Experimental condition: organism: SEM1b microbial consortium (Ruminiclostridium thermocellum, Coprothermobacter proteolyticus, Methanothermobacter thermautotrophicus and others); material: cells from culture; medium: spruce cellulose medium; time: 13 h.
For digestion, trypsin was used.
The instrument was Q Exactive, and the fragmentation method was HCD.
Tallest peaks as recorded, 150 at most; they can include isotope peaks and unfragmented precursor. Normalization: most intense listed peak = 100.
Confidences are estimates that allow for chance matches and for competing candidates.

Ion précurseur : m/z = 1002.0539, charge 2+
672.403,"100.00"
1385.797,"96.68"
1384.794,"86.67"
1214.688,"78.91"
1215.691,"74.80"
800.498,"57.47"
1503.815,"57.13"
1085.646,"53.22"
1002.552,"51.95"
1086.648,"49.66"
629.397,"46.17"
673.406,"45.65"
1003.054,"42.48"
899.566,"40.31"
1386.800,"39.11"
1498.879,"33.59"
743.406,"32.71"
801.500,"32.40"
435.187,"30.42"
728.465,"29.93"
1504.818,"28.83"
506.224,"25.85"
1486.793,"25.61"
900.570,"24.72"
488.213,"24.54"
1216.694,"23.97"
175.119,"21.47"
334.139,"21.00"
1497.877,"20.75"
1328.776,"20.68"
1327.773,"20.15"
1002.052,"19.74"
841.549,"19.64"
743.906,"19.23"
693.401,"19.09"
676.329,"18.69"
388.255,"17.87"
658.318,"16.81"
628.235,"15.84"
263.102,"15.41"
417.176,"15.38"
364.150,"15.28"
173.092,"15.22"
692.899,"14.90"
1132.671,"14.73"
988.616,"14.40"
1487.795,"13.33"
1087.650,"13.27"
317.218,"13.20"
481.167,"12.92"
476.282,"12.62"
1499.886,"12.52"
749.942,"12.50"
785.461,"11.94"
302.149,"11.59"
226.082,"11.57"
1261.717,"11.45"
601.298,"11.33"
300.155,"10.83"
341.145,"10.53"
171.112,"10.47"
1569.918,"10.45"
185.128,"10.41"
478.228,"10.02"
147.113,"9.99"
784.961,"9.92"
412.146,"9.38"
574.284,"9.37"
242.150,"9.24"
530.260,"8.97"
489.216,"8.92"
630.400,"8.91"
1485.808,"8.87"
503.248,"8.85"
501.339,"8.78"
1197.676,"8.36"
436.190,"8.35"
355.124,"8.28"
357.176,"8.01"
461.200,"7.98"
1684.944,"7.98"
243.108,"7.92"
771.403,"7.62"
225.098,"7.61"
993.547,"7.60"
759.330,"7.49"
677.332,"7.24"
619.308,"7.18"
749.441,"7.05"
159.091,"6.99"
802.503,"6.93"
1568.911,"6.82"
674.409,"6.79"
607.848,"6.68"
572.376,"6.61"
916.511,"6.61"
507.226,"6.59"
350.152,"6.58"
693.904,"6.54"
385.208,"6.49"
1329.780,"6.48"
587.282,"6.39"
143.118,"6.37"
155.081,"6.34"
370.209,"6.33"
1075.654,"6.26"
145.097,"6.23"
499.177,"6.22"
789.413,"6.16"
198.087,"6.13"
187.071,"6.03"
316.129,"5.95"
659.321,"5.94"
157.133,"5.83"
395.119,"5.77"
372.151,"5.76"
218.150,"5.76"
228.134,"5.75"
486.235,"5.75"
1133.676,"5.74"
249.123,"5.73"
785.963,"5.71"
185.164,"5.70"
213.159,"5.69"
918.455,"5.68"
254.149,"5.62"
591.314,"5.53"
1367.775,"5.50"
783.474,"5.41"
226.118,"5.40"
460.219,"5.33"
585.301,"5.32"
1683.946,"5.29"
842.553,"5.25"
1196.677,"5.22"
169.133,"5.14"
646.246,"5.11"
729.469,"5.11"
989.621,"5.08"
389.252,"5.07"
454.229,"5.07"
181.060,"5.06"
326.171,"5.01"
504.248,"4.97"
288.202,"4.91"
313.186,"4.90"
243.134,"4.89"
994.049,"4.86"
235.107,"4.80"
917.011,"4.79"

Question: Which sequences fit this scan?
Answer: ATFDALGIEWVKPVSTIR
Confidence: firm, 99%

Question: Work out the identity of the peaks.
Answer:
- internal LG-CO, 143.118
- a2+, 145.097
- b2-H2O+, 155.081
- internal AL-CO, 157.133
- immonium W, 159.091
- internal LG, 171.112
- b2+, 173.092
- y1+, 175.119
- internal AL, 185.128
- internal DA, 187.071
- internal FD-CO, 235.107
- internal ALG, 242.150
- internal IE, 243.134
- internal TF, 249.123
- internal FD, 263.102
- y2+, 288.202
- internal DAL, 300.155
- b3-H2O+, 302.149
- internal EW, 316.129
- internal FDA, 334.139
- internal DALG, 357.176
- internal TFD, 364.150
- internal PVST, 385.208
- y3+, 389.252
- b4-H2O+, 417.176
- b4+, 435.187
- b4+ M+1, 436.190
- y4+, 476.282
- a5+, 478.228
- internal GIEW, 486.235
- b5-H2O+, 488.213
- b5-H2O+ M+1, 489.216
- b5+, 506.224
- b5+ M+1, 507.226
- a6+, 591.314
- b6-H2O+, 601.298
- y10++, 607.848
- b6+, 619.308
- b7-H2O+, 658.318
- b7-H2O+ M+1, 659.321
- y6+, 672.403
- y6+ M+1, 673.406
- y6+ M+2, 674.409
- b7+, 676.329
- b7+ M+1, 677.332
- y12++, 692.899
- y12++ M+1, 693.401
- y12++ M+2, 693.904
- y13++, 749.441
- y13++ M+1, 749.942
- b8-H2O+, 771.403
- y7-NH3+, 783.474
- y14++, 784.961
- y14++ M+1, 785.461
- y14++ M+2, 785.963
- b8+, 789.413
- y7+, 800.498
- y7+ M+1, 801.500
- y7+ M+2, 802.503
- y8+, 899.566
- y8+ M+1, 900.570
- b9+, 918.455
- p-NH3++, 993.547
- p-NH3++ M+1, 994.049
- p++, 1002.052
- y9+, 1085.646
- y9+ M+1, 1086.648
- y9+ M+2, 1087.650
- y10-H2O+, 1196.677
- y10+, 1214.688
- y10+ M+1, 1215.691
- y10+ M+2, 1216.694
- y11+, 1327.773
- y11+ M+1, 1328.776
- y11+ M+2, 1329.780
- y12-NH3+, 1367.775
- y12+, 1384.794
- y12+ M+1, 1385.797
- y12+ M+2, 1386.800
- y13+, 1497.877
- y13+ M+1, 1498.879
- y13+ M+2, 1499.886
- y14+, 1568.911
- y14+ M+1, 1569.918
- y15+, 1683.946
- y15+ M+1, 1684.944

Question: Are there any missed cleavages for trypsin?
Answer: No, none.

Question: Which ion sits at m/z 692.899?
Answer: Ion: y12++. m/z: 692.899. Corresponds to the last 12 residues (GIEWVKPVSTIR), charge 2+.

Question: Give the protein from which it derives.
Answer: 5,10-methylenetetrahydromethanopterin reductase (mer, O27784, Methanothermobacter thermautotrophicus), residues 98 to 115.